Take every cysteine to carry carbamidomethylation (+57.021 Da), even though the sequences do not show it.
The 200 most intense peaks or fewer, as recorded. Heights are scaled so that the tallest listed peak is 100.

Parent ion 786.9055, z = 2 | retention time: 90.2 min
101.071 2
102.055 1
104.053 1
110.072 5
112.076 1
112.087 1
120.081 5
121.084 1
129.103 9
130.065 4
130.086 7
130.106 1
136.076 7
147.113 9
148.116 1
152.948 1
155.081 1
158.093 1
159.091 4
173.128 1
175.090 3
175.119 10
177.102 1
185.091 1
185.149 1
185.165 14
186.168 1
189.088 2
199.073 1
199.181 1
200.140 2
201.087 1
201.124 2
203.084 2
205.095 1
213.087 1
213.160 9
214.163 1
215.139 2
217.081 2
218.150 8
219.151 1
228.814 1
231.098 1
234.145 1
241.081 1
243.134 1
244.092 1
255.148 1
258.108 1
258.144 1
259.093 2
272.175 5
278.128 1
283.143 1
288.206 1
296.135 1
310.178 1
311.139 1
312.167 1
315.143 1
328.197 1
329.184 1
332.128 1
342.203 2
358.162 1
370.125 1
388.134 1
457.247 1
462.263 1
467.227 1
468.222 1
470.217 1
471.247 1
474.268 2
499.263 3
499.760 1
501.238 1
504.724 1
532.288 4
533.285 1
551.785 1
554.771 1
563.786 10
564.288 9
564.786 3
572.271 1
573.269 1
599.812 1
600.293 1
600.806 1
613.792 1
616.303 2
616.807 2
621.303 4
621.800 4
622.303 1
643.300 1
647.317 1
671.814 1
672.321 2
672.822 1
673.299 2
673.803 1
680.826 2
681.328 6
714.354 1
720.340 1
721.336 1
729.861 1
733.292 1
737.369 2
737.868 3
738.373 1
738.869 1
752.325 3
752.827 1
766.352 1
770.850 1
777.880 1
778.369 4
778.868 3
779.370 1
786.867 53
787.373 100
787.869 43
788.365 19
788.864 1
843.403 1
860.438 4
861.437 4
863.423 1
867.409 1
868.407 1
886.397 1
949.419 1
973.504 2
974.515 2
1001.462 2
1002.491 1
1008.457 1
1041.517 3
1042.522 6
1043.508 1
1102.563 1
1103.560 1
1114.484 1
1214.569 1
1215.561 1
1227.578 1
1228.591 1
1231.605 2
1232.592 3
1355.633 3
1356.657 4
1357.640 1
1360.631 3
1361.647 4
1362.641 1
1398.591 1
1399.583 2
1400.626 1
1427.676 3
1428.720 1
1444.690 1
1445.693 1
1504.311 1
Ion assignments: y1 (147.11), y2 (218.15), y4 (532.29), y5 (647.32), y7 (860.44), y8 (973.50), y9 (1102.56), y9^2 (551.79), y10 (1231.61), y10^2 (616.30), y11 (1360.63), y11^2 (680.83), y12^2 (737.37), b2 (213.16), b3 (342.20), b4 (471.25), b5 (600.29), b9 (1041.52), b10 (1227.58), b11 (1355.63), y1-H2O (129.10), y1-NH3 (130.09), y2-H2O (200.14), y2-NH3 (201.12), y3-H2O (328.20), y3-NH3 (329.18), y7-NH3 (843.40), y10-NH3 (1214.57), y11-H2O^2 (671.81), y11-NH3^2 (672.32), a2 (185.17), int. EEE-H2O (370.13), int. EEE (388.13), immonium Q (101.07), immonium E (102.06), immonium R-NH3 (112.09), immonium W (159.09), y1-H2O isotope (130.11), y1 isotope (148.12), a2 isotope (186.17), b2 isotope (214.16), y2 isotope (219.15), y10^2 isotope (616.81), y11-NH3^2 isotope (672.82), y12^2 isotope (737.87), y12^2 2nd isotope (738.37), y12^2 3rd isotope (738.87), y7 isotope (861.44), y8 isotope (974.52), y9 isotope (1103.56), b10 isotope (1228.59)
Ranking:
- VLEEELGRDWQAK (confidence 99%)
Modified residues: none; Molecular formula: C69H109N19O23; Calculated mass: 1571.7944 Da; Protein's organism: Homo sapiens; Order not shown by the fragments: G7-R8

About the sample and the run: Sample organism: Homo sapiens. Sample details: method: Q Exactive, LC-MS/MS. Digestion was done with trypsin. Precursors were fragmented using HCD.